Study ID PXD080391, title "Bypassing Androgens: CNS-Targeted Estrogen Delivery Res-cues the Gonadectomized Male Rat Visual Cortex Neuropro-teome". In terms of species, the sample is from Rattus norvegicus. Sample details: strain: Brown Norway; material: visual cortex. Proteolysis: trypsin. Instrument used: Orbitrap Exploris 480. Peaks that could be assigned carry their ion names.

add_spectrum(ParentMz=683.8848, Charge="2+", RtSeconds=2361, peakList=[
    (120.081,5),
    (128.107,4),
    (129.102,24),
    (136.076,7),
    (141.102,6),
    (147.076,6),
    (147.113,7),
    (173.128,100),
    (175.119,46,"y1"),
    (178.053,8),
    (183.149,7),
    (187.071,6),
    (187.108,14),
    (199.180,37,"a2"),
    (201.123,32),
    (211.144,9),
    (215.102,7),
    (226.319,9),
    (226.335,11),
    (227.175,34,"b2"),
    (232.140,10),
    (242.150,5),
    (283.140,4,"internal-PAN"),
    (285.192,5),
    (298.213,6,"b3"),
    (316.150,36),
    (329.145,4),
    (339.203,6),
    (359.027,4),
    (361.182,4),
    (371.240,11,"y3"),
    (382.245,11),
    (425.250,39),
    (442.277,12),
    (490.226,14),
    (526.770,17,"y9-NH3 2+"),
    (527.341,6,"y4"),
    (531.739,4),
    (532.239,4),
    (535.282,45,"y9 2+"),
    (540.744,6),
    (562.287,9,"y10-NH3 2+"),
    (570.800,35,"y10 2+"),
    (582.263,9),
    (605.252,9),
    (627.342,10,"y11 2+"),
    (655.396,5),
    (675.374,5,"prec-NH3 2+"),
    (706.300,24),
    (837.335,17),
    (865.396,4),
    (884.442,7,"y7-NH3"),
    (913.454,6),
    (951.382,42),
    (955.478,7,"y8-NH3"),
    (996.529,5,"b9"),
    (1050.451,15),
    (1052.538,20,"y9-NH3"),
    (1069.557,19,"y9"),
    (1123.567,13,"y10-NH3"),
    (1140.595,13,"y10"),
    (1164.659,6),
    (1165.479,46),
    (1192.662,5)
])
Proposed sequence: IIAPANMERPVR
Probability: 0.99
Modifications: none
Theoretical neutral mass: 1365.7551 Da
Precursor mass error: -0.0 ppm
Intensity explained: 36%
Bond coverage: 6 of 11
Protein match: Abl interactor 1 (Abi1, Q9QZM5)
Location: 124-135
Precursor neutral mass: 1365.755 Da
Residues whose order the peaks leave open: P4-E8, P10-V11